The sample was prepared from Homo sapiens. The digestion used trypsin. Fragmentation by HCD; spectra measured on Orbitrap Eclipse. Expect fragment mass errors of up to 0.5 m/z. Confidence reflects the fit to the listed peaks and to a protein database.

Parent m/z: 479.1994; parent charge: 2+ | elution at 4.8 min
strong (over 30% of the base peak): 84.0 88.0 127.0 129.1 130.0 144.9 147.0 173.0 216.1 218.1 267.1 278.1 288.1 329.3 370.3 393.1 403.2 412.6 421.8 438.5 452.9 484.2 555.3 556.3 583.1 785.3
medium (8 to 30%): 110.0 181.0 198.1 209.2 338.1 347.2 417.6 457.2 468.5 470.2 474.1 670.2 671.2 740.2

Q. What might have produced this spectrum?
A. DGDDAHEAK [0.99]

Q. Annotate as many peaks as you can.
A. 88.0 a1, 110.0 immonium H, 129.1 y1-H2O, 144.9 a2, 147.0 y1, 173.0 b2, 218.1 y2, 278.1 y5^2+, 288.1 b3, 347.2 y3, 393.1 y7^2+, 403.2 b4, 421.8 y8^2+, 470.2 p-H2O^2+, 474.1 b5, 484.2 y4, 555.3 y5, 556.3 y5 M+1, 670.2 y6, 740.2 b7, 785.3 y7